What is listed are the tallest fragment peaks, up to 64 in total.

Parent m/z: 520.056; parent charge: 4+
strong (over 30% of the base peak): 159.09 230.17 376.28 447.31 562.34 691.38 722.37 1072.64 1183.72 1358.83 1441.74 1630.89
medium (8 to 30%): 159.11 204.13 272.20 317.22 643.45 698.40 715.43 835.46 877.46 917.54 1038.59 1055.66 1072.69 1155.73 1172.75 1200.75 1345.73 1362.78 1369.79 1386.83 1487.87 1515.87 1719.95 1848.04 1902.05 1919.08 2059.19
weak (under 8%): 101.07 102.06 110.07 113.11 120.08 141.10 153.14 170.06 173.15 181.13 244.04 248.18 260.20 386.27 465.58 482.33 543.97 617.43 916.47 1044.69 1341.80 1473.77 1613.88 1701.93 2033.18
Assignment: (+229.16)-RITDK(+229.16)QWEDAK(+229.16) (very high)
Molecular formula: C84[13C]12H156N21[15N]3O26 | Calculated monoisotopic mass: 2076.1936 Da | Share of listed intensity explained: 58% | Cleavages seen: 8 of 10 | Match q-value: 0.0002 | Precursor neutral mass: 2076.195 Da | Order not shown by the fragments: I2-D4
Assignments: y1 at 376.28, y2 at 447.31, y3 at 562.34, y4 at 691.38, y5 at 877.46, y7 at 1362.78, b1 at 386.27, b4 at 715.43, b5 at 1072.69, b6 at 1200.75, b7 at 1386.83, b8 at 1515.87, b9 at 1630.89, b10 at 1701.93, b2-17 at 482.33, b4-17 at 698.40, b5-17 at 1055.66, b6-17 at 1183.72, b7-17 at 1369.79, b9-17 at 1613.88, a5 at 1044.69, a6 at 1172.75, a7 at 1358.83, a8 at 1487.87, immonium Q at 101.07, immonium E at 102.06, immonium W at 159.09, whole tag at 230.17

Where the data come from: Sample species: Staphylococcus aureus. Sample details: tmt mix: ticagrelor doses and temperatures (2D thermal proteome profiling). Digestion: trypsin. MS used: Q Exactive.